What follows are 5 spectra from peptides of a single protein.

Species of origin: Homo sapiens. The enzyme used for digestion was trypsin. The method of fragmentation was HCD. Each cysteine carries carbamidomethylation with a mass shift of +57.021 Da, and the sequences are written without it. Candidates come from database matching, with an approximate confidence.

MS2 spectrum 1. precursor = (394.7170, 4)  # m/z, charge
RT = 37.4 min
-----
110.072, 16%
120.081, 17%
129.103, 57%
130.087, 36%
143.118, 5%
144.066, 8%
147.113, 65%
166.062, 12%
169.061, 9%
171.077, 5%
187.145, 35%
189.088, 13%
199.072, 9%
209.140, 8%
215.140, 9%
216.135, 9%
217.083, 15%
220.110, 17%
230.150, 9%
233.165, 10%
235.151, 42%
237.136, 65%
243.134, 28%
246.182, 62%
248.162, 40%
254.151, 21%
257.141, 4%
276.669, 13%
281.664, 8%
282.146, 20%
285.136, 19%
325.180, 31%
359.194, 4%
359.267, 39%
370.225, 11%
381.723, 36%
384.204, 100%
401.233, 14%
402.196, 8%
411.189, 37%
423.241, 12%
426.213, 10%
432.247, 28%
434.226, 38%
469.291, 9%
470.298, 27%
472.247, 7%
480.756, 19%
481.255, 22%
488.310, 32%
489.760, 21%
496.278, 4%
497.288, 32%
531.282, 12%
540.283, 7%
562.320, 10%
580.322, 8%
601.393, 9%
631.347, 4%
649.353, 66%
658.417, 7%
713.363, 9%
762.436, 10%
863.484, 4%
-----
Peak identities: 147.113 (y1 +K), 248.162 (y2 +T), 434.226 (y4 +GE), 562.320 (y5 +K), 281.664 (y5^2+), 649.353 (y6 +S), 325.180 (y6^2+), 762.436 (y7 +L), 381.723 (y7^2+), 863.484 (y8 +T), 432.247 (y8^2+), 489.760 (y9^2+ +D), 540.283 (y10^2+ +T), 237.136 (b2 +VH), 384.204 (b3 +F), 497.288 (b4 +I), 713.363 (b6 +TD), 129.103 (y1-H2O), 130.087 (y1-NH3), 230.150 (y2-H2O), 359.194 (y3-H2O), 631.347 (y6-H2O), 423.241 (y8-H2O^2+), 480.756 (y9-H2O^2+), 531.282 (y10-H2O^2+), 580.322 (b5-H2O), 209.140 (a2), 469.291 (a4), 187.145 (internal IT-CO), 189.088 (internal TD-CO), 199.072 (internal TD-H2O), 215.140 (internal IT), 216.135 (internal SK), 217.083 (internal TD), 257.141 (internal HF-CO), 285.136 (internal HF), 402.196 (internal SKGE), 110.072 (imm H), 120.081 (imm F), 481.255 (y9-H2O^2+ M+1)
Best hit: VHFITDTLSKGETK
Estimated probability: 0.99

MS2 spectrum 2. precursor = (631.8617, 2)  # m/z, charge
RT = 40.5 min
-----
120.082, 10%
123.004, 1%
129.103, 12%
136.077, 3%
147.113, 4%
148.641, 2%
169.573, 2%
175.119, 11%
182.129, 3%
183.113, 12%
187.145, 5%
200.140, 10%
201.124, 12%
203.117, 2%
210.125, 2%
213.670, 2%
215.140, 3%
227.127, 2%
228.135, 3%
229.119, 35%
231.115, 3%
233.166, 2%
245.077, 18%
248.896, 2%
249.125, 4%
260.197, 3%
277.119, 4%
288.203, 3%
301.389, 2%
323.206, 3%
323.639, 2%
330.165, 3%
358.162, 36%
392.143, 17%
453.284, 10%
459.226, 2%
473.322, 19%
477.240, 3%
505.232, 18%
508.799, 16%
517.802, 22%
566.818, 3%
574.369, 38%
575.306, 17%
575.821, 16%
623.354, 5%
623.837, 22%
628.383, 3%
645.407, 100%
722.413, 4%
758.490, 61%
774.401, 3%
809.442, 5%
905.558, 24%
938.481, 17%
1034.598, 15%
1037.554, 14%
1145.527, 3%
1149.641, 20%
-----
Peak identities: 175.119 (y1 +R), 288.203 (y2 +L), 473.322 (y4 +GK), 574.369 (y5 +T), 645.407 (y6 +A), 323.206 (y6^2+), 758.490 (y7 +L), 905.558 (y8 +F), 453.284 (y8^2+), 1034.598 (y9 +E), 517.802 (y9^2+), 1149.641 (y10 +D), 229.119 (b2 +ID), 358.162 (b3 +E), 505.232 (b4 +F), 628.383 (y6-NH3), 508.799 (y9-H2O^2+), 201.124 (a2), 330.165 (a3), 623.354 (p-NH3^2+), 245.077 (internal DE), 249.125 (internal EF-CO), 277.119 (internal EF), 120.082 (imm F)
Best hit: IDEFLATGKLR
Estimated probability: 0.99

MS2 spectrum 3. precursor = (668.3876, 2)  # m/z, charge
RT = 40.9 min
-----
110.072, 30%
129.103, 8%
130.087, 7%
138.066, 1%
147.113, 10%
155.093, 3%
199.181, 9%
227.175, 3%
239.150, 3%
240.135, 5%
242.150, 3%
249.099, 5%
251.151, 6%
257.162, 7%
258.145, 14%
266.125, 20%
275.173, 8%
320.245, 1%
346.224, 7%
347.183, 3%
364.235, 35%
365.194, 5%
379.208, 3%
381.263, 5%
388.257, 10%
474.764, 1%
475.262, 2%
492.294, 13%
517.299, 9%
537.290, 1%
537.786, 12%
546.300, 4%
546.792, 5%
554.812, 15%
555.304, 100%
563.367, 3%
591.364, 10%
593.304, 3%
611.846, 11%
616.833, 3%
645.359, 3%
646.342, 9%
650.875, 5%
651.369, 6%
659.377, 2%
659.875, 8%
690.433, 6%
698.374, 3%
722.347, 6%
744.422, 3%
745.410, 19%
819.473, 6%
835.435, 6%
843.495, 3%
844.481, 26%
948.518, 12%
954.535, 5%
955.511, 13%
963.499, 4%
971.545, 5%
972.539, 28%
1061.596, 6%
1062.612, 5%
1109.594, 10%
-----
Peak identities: 147.113 (y1 +K), 275.173 (y2 +Q), 388.257 (y3 +L), 517.299 (y4 +Q[+0.9840]), 646.342 (y5 +E), 745.410 (y6 +V), 844.481 (y7 +V), 972.539 (y8 +Q), 1109.594 (y9 +H), 555.304 (y9^2+), 611.846 (y10^2+ +L), 227.175 (b2 +LL), 364.235 (b3 +H), 492.294 (b4 +Q), 591.364 (b5 +V), 690.433 (b6 +V), 819.473 (b7 +E), 948.518 (b8 +Q[+0.9840]), 474.764 (b8^2+), 1061.596 (b9 +L), 129.103 (y1-H2O), 130.087 (y1-NH3), 257.162 (y2-H2O), 258.145 (y2-NH3), 954.535 (y8-H2O), 955.511 (y8-NH3), 546.300 (y9-H2O^2+), 546.792 (y9-NH3^2+), 346.224 (b3-H2O), 199.181 (a2), 563.367 (a5), 659.377 (p-H2O^2+), 659.875 (p-NH3^2+), 242.150 (internal LQ), 251.151 (internal LH), 266.125 (internal HQ), 365.194 (internal HQV), 379.208 (internal LHQ), 110.072 (imm H), 475.262 (b8^2+ M+1)
Best hit: LLHQVVEQ[+0.9840]LQK
Estimated probability: 0.99

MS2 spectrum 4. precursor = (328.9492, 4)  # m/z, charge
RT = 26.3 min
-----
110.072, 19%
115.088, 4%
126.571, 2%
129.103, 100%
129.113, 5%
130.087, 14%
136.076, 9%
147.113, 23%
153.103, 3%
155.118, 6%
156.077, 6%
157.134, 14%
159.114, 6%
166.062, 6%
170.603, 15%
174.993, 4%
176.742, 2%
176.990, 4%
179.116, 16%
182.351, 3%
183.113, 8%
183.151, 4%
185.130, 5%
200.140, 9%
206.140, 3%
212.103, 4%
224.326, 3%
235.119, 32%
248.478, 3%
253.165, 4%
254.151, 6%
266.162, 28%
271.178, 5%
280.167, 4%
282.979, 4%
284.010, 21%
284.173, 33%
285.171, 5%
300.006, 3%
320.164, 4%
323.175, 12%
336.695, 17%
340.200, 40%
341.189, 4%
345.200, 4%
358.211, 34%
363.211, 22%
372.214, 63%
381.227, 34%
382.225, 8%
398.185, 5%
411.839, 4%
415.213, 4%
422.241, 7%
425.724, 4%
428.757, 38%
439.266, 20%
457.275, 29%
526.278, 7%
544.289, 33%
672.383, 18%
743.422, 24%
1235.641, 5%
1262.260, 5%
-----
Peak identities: 147.113 (y1 +K), 284.173 (y2 +H), 381.227 (y3 +P), 544.289 (y4 +Y), 672.383 (y5 +K), 336.695 (y5^2+), 743.422 (y6 +A), 372.214 (y6^2+), 248.478 (y6^3+), 428.757 (y7^2+ +I), 200.140 (b2 +KA), 271.178 (b3 +A), 358.211 (b4 +S), 457.275 (b5 +V), 129.103 (y1-H2O), 130.087 (y1-NH3), 266.162 (y2-H2O), 526.278 (y4-H2O), 183.113 (b2-NH3), 253.165 (b3-H2O), 254.151 (b3-NH3), 340.200 (b4-H2O), 170.603 (b4-H2O^2+), 439.266 (b5-H2O), 157.134 (internal IA-CO), 185.130 (internal IA), 235.119 (internal PH), 398.185 (internal YPH), 110.072 (imm H), 136.076 (imm Y)
Best hit: KAASVIAKYPHK
Estimated probability: 0.99

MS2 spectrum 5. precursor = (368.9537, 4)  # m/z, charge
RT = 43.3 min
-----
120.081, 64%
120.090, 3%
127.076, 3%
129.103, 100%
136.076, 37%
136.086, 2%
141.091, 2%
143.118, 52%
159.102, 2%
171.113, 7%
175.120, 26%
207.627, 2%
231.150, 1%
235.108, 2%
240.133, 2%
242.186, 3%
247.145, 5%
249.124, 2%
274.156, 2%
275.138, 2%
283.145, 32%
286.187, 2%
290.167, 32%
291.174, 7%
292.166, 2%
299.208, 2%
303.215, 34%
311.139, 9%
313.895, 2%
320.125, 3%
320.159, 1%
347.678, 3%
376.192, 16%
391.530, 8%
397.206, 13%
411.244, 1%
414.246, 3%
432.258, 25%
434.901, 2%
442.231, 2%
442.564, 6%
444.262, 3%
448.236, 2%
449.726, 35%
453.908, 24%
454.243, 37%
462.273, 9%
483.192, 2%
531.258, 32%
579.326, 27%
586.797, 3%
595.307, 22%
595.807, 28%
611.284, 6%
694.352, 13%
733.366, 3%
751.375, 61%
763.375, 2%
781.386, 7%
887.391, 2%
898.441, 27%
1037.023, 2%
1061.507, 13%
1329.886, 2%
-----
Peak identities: 175.120 (y1 +R), 303.215 (y2 +K), 432.258 (y3 +E), 579.326 (y4 +F), 290.167 (y4^2+), 694.352 (y5 +D), 347.678 (y5^2+), 751.375 (y6 +G), 376.192 (y6^2+), 898.441 (y7 +F), 449.726 (y7^2+), 1061.507 (y8 +Y), 531.258 (y8^2+), 595.307 (y9^2+ +K), 397.206 (y9^3+), 434.901 (y10^3+ +L), 453.908 (y11^3+ +G), 171.113 (b2 +IG), 286.187 (y2-NH3), 414.246 (y3-H2O), 207.627 (y3-H2O^2+), 733.366 (y6-H2O), 586.797 (y9-NH3^2+), 143.118 (a2), 242.186 (internal LK), 283.145 (internal YF-CO), 292.166 (internal KY), 299.208 (internal GLK), 311.139 (internal YF), 320.125 (internal FGD), 462.273 (internal GLKY), 483.192 (internal YFGD), 120.081 (imm F), 136.076 (imm Y), 454.243 (y11^3+ M+1), 595.807 (y9^2+ M+1)
Best hit: IGLKYFGDFEKR
Estimated probability: 0.99

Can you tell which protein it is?
DNA polymerase beta (POLB, P06746).

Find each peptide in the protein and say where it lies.
KAASVIAKYPHK (41-52), IDEFLATGKLR (73-83), IGLKYFGDFEKR (138-149), LLHQVVEQLQK (210-220), VHFITDTLSKGETK (221-234).

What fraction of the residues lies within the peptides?
Of the 335 residues in the protein, the peptides cover 60, or 18%.